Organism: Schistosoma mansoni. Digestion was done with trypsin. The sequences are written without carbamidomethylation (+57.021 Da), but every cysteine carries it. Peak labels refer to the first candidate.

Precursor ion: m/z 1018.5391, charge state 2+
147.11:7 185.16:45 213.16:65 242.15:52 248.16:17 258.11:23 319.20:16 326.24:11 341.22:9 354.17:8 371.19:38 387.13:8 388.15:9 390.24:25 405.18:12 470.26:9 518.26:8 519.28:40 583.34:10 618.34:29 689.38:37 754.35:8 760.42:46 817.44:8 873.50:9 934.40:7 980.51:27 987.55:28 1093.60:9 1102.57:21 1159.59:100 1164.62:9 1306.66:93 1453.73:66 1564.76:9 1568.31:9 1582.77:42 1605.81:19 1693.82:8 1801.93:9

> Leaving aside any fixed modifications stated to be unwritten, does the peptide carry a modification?
No.

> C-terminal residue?
K, that is, lysine.

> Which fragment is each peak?
y1 147.11 | y2 248.16 | y3 319.20 | y4 390.24 | y5 519.28 | y6 618.34 | y7 689.38 | y8 760.42 | y9 873.50 | y10 987.55 | y11 1102.57 | y12 1159.59 | y13 1306.66 | y14 1453.73 | y15 1582.77 | b2 213.16 | b3 326.24 | b5 583.34 | y15-H2O 1564.76 | y16-NH3 1693.82 | a2 185.16 | internal LQ 242.15 | internal QE 258.11 | internal VLQ 341.22 | internal LQE 371.19 | internal QEF 405.18 | internal VLQE 470.26 | internal LQEF 518.26

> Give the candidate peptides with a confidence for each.
LVLQEFFGDNLAAVEAATK
Posterior probability: 99%
Apparently also in the isolation window: WAGDNPIPCEIPVPDTQAIYEIEVATR, 3+, precursor 1018.83. Ions: b7 754.35 | y7 817.44 | y8 980.51 | y9 1093.60 | y10 1164.62 | y14 1605.81 | y16 1801.93